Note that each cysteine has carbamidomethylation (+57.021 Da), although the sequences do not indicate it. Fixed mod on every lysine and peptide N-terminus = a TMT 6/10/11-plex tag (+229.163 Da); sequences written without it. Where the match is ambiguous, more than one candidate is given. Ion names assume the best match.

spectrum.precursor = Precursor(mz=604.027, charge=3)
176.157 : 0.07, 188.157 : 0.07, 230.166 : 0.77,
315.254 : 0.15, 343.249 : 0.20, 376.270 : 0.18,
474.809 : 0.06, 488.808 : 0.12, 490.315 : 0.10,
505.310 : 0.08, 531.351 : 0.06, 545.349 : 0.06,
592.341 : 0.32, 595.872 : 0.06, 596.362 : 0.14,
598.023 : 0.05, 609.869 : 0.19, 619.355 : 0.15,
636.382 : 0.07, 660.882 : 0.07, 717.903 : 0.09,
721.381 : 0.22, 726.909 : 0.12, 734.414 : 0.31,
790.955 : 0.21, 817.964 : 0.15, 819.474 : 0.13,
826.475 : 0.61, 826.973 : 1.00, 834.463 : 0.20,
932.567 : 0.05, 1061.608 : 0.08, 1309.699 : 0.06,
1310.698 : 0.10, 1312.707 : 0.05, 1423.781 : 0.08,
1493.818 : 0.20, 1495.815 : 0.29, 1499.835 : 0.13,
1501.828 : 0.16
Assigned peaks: [(376.270, "y(1)+ +K"), (505.310, "y(2)+ +E"), (592.341, "y(3)+ +S"), (721.381, "y(4)+ +E"), (834.463, "y(5)+ +L"), (596.362, "y(6)++ +K"), (660.882, "y(7)++ +E"), (734.414, "y(8)++ +F"), (343.249, "b(1)+ +L"), (490.315, "b(2)+ +F"), (619.355, "b(3)+ +E"), (488.808, "b(4)++ +K"), (545.349, "b(5)++ +L"), (609.869, "b(6)++ +E"), (717.903, "b(8)++ +SE"), (315.254, "a(1)+"), (598.023, "precursor-H2O+++"), (230.166, "tag ion")]
Putative IDs: {"LFEKLESEK": "very strong, 99%"}
Elemental formula: C75[13C]12H143N14[15N]3O23
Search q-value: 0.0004
Protein: Alpha-parvin (Parva, Q9EPC1)
Residues: 132-140
Protein's organism: Mus musculus
Observed mass: 1809.059 Da
Residues whose order the peaks leave open: none

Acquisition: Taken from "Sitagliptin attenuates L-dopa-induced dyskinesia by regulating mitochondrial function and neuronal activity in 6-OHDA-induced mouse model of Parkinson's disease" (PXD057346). The sample was sourced from Mus musculus. Conditions of this sample: run type: fraction series; material: striatum; mixed conditions: vehicle + L-dopa and sitagliptin + L-dopa; fraction: fraction 11. Enzyme used for proteolysis: trypsin. Data were collected with HCD fragmentation on Orbitrap Exploris 240.